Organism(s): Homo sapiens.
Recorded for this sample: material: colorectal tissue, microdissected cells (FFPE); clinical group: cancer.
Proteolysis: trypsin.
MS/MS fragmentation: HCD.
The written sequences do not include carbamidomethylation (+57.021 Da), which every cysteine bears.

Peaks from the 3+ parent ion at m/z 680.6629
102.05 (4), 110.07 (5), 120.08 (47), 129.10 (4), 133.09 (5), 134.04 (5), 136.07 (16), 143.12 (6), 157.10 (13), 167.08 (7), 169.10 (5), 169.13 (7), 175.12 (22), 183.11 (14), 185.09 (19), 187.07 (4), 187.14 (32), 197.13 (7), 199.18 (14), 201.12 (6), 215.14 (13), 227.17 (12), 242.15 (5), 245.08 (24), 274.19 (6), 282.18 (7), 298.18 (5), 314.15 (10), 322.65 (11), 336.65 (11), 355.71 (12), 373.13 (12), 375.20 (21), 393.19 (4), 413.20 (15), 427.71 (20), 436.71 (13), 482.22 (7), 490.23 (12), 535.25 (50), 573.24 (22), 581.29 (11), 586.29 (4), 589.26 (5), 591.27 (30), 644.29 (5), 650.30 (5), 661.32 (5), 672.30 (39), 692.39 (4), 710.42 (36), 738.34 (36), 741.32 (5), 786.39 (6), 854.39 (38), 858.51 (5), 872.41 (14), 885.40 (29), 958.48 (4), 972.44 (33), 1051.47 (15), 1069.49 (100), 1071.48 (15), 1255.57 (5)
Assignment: PVTDCVISVPSFFTDAER (confident, 99%)
Formula: C90H138N22O30S
Precursor mass error: -0.1 ppm
Intensity explained: 62%
Cleavages seen: 14 of 17
Organism: Homo sapiens
Neutral mass: 2038.967 Da
What each peak is:
ion	m/z
y(1)+	175.12
y(3)+	375.20
y(4)+	490.23
y(5)+	591.27
y(6)+	738.34
y(7)+	885.40
y(8)+	972.44
y(9)+	1069.49
y(9)++	535.25
b(2)+	197.13
b(3)+	298.18
b(4)+	413.20
b(5)+	573.24
b(6)+	672.30
b(8)+	872.41
y(9)-H2O+	1051.47
b(8)-H2O+	854.39
a(2)+	169.13
int(PS-CO)	157.10
int(PS-H2O)	167.08
int(VT-H2O)	183.11
int(PS)	185.09
int(DA)	187.07
int(VT)	201.12
E immonium	102.05
F immonium	120.08